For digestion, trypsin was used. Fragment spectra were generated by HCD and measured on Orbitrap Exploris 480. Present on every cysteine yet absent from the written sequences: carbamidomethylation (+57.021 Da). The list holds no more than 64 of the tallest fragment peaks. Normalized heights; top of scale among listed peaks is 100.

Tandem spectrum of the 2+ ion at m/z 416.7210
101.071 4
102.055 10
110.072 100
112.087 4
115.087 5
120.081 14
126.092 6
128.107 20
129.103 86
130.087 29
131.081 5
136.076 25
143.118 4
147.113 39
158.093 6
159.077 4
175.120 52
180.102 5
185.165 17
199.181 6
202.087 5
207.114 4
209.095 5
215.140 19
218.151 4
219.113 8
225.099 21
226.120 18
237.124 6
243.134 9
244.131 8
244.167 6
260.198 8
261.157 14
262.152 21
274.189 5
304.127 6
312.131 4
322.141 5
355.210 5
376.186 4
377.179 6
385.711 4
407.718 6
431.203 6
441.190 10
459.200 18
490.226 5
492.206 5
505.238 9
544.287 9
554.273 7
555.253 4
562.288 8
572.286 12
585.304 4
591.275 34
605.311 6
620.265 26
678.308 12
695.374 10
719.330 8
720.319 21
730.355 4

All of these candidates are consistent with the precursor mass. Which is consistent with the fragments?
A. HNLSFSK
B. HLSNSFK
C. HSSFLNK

C
Number of matched b and y ions: 2 for A, 2 for B and 7 for C.

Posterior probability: 99%
Peak labels: 147.113 y1; 261.157 y2; 695.374 y6; 225.099 b2; 312.131 b3; 459.200 b4; 572.286 b5; 129.103 y1-H2O; 130.087 y1-NH3; 244.131 y2-NH3; 441.190 b4-H2O; 554.273 b5-H2O; 431.203 a4; 544.287 a5; 407.718 precursor-H2O^2; 322.141 int SSF; 110.072 imm H; 120.081 imm F